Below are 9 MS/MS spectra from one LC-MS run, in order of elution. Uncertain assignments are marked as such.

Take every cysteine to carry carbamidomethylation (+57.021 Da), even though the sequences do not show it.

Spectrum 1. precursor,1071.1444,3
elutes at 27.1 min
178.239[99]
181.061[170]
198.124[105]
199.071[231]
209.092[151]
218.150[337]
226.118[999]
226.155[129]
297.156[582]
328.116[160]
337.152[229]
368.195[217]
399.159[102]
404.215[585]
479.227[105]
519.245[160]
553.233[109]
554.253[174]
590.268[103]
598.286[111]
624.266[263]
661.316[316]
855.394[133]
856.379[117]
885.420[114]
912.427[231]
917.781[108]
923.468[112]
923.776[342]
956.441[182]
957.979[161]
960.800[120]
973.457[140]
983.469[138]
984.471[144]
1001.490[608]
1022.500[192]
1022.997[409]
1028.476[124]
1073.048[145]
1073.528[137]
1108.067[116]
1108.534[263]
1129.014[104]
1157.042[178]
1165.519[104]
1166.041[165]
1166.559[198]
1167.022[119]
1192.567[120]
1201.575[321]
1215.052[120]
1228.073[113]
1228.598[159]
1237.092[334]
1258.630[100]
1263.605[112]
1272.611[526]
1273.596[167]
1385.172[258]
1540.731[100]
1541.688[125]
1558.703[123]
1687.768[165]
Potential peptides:
#1 ESEPQAAADATEVKES[Phospho]TEEKPKDAADGEAK (confidence 45%)
#2 ESEPQAAADATEVKEST[Phospho]EEKPKDAADGEAK (confidence 20%)
#3 ESEPQAAADAT[Phospho]EVKESTEEKPKDAADGEAK (confidence 15%)
#4 ES[Phospho]EPQAAADATEVKESTEEKPKDAADGEAK (confidence 10%)
The fragments leave the site open.
Protein match: Brain acid soluble protein 1 (Basp1, Q91XV3)
Marked peaks (first sequence):
mz,ion
218.150,y2+
404.215,y4+
519.245,y5+
661.316,y7+
1001.490,y10+
1258.630,y12+
1157.042,y21++
1541.688,y29++
983.469,y10-H2O+
984.471,y10-NH3+
199.071,b2-H2O+
328.116,b3-H2O+
553.233,b5-H2O+
624.266,b6-H2O+
297.156,int. PQA
368.195,int. PQAA
598.286,int. PKDAAD

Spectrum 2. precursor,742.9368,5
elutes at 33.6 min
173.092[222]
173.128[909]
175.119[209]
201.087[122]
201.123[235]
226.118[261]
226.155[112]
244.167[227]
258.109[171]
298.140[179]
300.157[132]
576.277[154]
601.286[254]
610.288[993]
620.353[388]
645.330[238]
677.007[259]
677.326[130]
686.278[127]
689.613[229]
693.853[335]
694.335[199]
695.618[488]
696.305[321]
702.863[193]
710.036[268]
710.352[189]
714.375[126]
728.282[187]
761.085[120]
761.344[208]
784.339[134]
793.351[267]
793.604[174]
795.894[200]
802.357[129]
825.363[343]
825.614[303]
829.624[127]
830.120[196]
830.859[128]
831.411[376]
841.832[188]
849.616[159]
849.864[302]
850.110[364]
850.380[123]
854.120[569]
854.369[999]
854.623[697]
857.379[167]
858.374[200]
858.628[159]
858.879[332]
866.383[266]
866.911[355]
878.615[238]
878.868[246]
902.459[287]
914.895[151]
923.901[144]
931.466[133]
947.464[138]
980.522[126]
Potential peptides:
#1 AEGAGTEEEGT[Phospho]PKESEPQAAADATEVKESTEEKPK (confidence 50%)
#2 AEGAGTEEEGTPKES[Phospho]EPQAAADATEVKESTEEKPK (confidence 20%)
#3 AEGAGT[Phospho]EEEGTPKESEPQAAADATEVKESTEEKPK (confidence 15%)
The fragments leave the site open.
Protein match: Brain acid soluble protein 1 (Basp1, Q91XV3)
Marked peaks (first sequence):
mz,ion
244.167,y2+
947.464,y8+
702.863,y12++
795.894,y14++
831.411,y15++
902.459,y17++
677.007,y19+++
201.087,b2+
258.109,b3+
841.832,b16++
226.155,y2-H2O+
714.375,y6-NH3+
693.853,y12-H2O++
173.092,a2+

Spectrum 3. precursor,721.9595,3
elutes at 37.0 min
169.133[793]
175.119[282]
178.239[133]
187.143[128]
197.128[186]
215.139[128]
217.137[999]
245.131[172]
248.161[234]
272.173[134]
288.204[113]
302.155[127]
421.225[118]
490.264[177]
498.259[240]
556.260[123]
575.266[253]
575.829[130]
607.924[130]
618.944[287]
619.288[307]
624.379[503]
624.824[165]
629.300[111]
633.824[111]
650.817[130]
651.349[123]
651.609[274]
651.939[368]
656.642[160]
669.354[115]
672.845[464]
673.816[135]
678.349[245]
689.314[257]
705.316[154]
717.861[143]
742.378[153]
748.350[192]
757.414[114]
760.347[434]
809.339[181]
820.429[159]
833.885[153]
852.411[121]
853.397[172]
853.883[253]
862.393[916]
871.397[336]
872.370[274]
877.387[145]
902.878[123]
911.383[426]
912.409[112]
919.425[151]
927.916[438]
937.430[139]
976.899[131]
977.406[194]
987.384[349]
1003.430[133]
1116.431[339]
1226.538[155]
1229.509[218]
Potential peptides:
#1 IMGFHRPGS[Phospho]GS[Phospho]EEENQTK (confidence 99%)
Precursor error: +3.4 ppm
Protein match: Guided entry of tail-anchored proteins factor CAMLG (Camlg, P49070)
Marked peaks:
mz,ion
248.161,y2+
490.264,y4+
748.350,y6+
877.387,y7+
245.131,b2+
302.155,b3+
742.378,b6+
1003.430,y9-H3PO4+
809.339,y14-H3PO4++
911.383,y16-H3PO4++
976.899,y17-H3PO4++
217.137,a2+
498.259,int. GFHR
977.406,y17-H3PO4++ iso1

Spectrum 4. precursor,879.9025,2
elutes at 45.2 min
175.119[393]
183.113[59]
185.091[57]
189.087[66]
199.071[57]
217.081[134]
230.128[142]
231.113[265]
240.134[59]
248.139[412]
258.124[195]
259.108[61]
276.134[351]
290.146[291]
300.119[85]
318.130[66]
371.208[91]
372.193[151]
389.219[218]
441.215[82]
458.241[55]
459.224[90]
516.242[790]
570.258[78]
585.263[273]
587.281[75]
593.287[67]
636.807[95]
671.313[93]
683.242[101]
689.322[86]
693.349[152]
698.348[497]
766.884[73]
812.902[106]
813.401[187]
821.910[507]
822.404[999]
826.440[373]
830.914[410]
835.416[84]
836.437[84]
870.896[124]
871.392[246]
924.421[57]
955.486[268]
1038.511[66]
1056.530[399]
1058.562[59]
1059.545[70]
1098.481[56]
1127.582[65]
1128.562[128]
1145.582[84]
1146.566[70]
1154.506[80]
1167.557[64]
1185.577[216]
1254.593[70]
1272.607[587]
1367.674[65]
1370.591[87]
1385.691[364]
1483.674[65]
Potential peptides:
#1 QFLSETEKLS[Phospho]PEDR (confidence 99%)
Precursor error: +1.8 ppm
Protein match: Ubiquitin carboxyl-terminal hydrolase isozyme L1 (Uchl1, Q9R0P9)
Marked peaks:
mz,ion
175.119,y1+
290.146,y2+
516.242,y4+
683.242,y5+
924.421,y7+
1154.506,y9+
1370.591,y11+
1483.674,y12+
276.134,b2+
389.219,b3+
585.263,y5-H3PO4+
698.348,y6-H3PO4+
826.440,y7-H3PO4+
955.486,y8-H3PO4+
1056.530,y9-H3PO4+
1185.577,y10-H3PO4+
593.287,y10-H3PO4++
1272.607,y11-H3PO4+
636.807,y11-H3PO4++
1385.691,y12-H3PO4+
693.349,y12-H3PO4++
766.884,y13-H3PO4++
258.124,b2-H2O+
259.108,b2-NH3+
371.208,b3-H2O+
372.193,b3-NH3+
458.241,b4-H2O+
459.224,b4-NH3+
587.281,b5-H2O+
689.322,b6-NH3+
1058.562,b9-H2O+
1059.545,b9-NH3+
1145.582,b10-H3PO4+
248.139,a2+
830.914,prec-H3PO4++
870.896,prec-H2O++
871.392,prec-NH3++
189.087,int. SE-CO
199.071,int. SE-H2O
217.081,int. SE
300.119,int. SET-H2O
318.130,int. SET

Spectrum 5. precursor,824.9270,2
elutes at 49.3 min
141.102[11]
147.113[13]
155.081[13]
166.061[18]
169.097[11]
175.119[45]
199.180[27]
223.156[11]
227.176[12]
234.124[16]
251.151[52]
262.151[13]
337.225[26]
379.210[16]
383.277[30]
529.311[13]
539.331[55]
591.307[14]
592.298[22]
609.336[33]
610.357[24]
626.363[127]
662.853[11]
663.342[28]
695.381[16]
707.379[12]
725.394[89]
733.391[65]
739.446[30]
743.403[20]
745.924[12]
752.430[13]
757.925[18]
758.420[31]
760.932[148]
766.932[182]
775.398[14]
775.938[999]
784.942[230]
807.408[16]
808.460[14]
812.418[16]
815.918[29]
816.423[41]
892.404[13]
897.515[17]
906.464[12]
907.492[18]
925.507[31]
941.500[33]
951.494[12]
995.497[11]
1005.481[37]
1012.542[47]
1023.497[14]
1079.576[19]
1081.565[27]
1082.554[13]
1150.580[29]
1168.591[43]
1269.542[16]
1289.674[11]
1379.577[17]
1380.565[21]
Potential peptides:
#1 LLRSS[Phospho]ADSLPGPISR (confidence 75%)
#2 LLRS[Phospho]SADSLPGPISR (confidence 25%)
The fragments leave the site open.
Protein match: Nuclear receptor coactivator 5 (Ncoa5, Q91W39)
Marked peaks (first sequence):
mz,ion
175.119,y1+
262.151,y2+
529.311,y5+
626.363,y6+
739.446,y7+
941.500,y9+
1012.542,y10+
227.176,b2+
383.277,b3+
1023.497,b9+
609.336,y6-NH3+
808.460,y8-H2O+
1081.565,y11-H3PO4+
1168.591,y12-H3PO4+
662.853,y13-H3PO4++
539.331,b5-H3PO4+
725.394,b7-H3PO4+
812.418,b8-H3PO4+
892.404,b8-H2O+
925.507,b9-H3PO4+
1005.481,b9-H2O+
1079.576,b11-H3PO4+
199.180,a2+
995.497,a9+
775.938,prec-H3PO4++
815.918,prec-H2O++
155.081,int. PG
816.423,prec-H2O++ iso1

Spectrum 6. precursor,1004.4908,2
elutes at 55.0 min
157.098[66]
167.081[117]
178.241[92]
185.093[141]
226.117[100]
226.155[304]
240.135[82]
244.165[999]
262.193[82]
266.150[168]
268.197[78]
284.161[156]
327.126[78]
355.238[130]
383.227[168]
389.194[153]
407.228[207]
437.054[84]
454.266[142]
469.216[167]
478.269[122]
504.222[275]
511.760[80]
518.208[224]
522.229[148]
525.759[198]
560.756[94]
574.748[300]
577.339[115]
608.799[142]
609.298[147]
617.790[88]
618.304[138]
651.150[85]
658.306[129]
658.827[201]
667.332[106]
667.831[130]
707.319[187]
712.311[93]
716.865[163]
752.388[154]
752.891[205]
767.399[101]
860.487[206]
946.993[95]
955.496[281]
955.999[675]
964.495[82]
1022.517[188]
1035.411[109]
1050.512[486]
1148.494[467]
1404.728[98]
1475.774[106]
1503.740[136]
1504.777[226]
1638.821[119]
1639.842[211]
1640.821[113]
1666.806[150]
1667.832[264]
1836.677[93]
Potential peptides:
#1 RYS[Phospho]DHAGPAIPSVVAYPK (confidence 99%)
Precursor error: +2.7 ppm
Protein match: MAP/microtubule affinity-regulating kinase 3 (Mark3, Q03141)
Marked peaks:
mz,ion
244.165,y2+
407.228,y3+
478.269,y4+
577.339,y5+
860.487,y8+
1035.411,b9+
518.208,b9++
1148.494,b10+
574.748,b10++
226.155,y2-H2O+
1504.777,y15-NH3+
752.891,y15-NH3++
389.194,b3-H3PO4+
504.222,b4-H3PO4+
712.311,b6-H3PO4+
469.216,b9-H3PO4++
1050.512,b10-H3PO4+
525.759,b10-H3PO4++
667.332,b13-H3PO4++
707.319,b13-H2O++
716.865,b14-H3PO4++
752.388,b15-H3PO4++
955.496,prec-H3PO4++
157.098,int. PS-CO
167.081,int. PS-H2O
185.093,int. PS
266.150,int. PSV-H2O
284.161,int. PSV
454.266,int. PSVVA
667.831,b13-H3PO4++ iso1

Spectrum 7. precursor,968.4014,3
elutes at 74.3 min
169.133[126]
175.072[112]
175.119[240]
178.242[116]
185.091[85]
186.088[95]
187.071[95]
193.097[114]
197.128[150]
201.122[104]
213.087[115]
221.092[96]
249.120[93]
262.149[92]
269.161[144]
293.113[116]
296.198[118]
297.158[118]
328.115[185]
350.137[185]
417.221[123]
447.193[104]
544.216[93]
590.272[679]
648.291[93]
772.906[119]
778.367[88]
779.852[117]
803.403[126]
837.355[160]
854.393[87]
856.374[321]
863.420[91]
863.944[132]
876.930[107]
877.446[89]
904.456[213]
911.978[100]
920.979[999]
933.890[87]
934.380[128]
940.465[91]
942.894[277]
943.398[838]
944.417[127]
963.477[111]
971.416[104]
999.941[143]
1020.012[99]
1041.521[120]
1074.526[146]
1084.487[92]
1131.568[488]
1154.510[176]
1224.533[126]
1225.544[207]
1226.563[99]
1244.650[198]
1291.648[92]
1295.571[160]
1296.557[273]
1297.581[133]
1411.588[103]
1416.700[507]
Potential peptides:
#1 SSGQGYEVIPDDFDAAS[Phospho]LDHEPCASR (confidence 90%)
Precursor error: +2.4 ppm
Protein match: Frmpd3 (Frmpd3, A0A3G0YW97)
Marked peaks:
mz,ion
175.119,y1+
262.149,y2+
590.272,y5+
856.374,y7+
1084.487,y9+
175.072,b2+
1224.533,y11-H3PO4+
1295.571,y12-H3PO4+
648.291,y12-H3PO4++
942.894,y17-H3PO4++
328.115,int. PDD
350.137,int. GYE

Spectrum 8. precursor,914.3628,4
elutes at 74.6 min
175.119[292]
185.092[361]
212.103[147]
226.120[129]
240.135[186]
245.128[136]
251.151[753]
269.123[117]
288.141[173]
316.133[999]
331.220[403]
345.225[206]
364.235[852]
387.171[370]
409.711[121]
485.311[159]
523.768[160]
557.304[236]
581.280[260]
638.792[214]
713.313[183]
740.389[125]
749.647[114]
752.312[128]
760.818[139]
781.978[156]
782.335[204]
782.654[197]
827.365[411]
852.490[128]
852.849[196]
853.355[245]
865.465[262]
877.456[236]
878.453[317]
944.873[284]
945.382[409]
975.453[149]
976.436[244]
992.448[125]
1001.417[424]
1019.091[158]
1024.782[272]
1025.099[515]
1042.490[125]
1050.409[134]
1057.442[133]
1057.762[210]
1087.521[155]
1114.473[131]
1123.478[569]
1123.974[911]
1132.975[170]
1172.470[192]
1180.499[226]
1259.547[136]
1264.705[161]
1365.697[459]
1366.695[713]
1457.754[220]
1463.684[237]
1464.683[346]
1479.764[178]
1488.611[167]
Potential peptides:
#1 [Acetyl]-AAMAPGGGGSGSGVNPFLS[Phospho]DS[Phospho]DEDDDEVAATEDRR (confidence 90%)
Precursor error: +2.3 ppm
Protein match: RAB11-binding protein RELCH (Relch, Q148V7)
Marked peaks:
mz,ion
175.119,y1+
331.220,y2+
226.120,y5+++
409.711,y7++
523.768,y9++
581.280,y10++
638.792,y11++
760.818,y13++
185.092,b2+
316.133,b3+
387.171,b4+
1259.547,y11-NH3+
752.312,y13-NH3++
852.849,y15-H3PO4++
1050.409,y18-H3PO4++
1172.470,y20-H3PO4++
288.141,a3+
212.103,int. PGG
269.123,int. PGGG
853.355,y15-H3PO4++ iso1

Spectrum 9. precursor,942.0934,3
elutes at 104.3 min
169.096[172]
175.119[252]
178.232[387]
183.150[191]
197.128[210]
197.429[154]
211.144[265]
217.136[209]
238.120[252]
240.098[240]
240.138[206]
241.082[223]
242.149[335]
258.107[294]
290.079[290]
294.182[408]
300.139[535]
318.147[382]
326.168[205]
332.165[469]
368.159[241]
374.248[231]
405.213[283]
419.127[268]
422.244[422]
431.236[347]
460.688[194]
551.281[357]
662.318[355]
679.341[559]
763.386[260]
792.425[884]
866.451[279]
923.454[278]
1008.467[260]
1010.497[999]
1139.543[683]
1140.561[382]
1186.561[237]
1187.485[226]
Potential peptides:
#1 VSMILQS[Phospho]PAFCEELESMIQEQFK (confidence 90%)
Precursor error: +0.5 ppm
Protein match: Alpha-adducin (Add1, Q9QYC0)
Marked peaks:
mz,ion
294.182,y2+
422.244,y3+
551.281,y4+
679.341,y5+
792.425,y6+
923.454,y7+
1010.497,y8+
1139.543,y9+
318.147,b3+
431.236,b4+
405.213,y3-NH3+
662.318,y5-NH3+
169.096,b2-H2O+
300.139,b3-H2O+
240.098,int. QE-H2O
242.149,int. LQ
258.107,int. QE
290.079,int. CE
332.165,int. SMI

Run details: The sample originates from Mus musculus. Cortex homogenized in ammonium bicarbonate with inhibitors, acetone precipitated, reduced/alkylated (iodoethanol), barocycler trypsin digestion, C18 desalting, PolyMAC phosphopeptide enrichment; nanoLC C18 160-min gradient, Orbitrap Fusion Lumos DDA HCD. Experimental condition: strain: C57; material: sensorimotor cortex homogenate; treatment: alpha-synuclein preformed fibrils; time: 3 months post-injection; extract: phosphopeptide enrichment (PolyMAC). Digestion enzyme: trypsin. Fragment spectra were generated by HCD and measured on Orbitrap Fusion Lumos.